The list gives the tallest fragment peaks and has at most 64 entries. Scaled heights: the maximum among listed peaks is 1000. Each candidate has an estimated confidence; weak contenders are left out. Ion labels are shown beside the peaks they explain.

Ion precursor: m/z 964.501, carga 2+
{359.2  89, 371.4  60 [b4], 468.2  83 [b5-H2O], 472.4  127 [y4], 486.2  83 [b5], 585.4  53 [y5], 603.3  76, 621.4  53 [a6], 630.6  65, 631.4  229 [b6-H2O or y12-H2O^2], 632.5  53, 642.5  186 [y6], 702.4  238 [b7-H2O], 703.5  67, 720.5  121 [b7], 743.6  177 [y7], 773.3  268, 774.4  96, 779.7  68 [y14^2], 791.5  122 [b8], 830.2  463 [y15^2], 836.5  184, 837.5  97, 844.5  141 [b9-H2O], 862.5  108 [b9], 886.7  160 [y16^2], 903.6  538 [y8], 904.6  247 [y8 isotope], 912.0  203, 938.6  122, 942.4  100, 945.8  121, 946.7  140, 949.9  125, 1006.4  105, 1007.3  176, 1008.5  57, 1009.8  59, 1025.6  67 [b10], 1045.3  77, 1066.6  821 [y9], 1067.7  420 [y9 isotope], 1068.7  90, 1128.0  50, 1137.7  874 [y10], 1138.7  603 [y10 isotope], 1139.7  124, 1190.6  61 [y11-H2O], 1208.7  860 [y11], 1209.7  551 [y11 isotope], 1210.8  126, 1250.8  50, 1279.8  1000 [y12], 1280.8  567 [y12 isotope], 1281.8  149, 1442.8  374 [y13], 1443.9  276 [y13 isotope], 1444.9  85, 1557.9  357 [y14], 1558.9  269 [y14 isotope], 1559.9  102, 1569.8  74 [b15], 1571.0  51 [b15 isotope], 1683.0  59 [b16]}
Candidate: VGLTN(+0.98)YAAAYC(+57.02)TGLLLAR (0.98)
Calculated monoisotopic mass: 1926.9873 Da
Matched intensity: 78%
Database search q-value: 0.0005
Precursor neutral mass: 1926.987 Da

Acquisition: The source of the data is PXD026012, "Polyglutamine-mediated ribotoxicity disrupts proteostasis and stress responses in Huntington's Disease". The study's record names Homo sapiens and Mus musculus. The proteins underwent trypsin digestion. Fragments were measured at unit resolution, so match them within 0.5 m/z.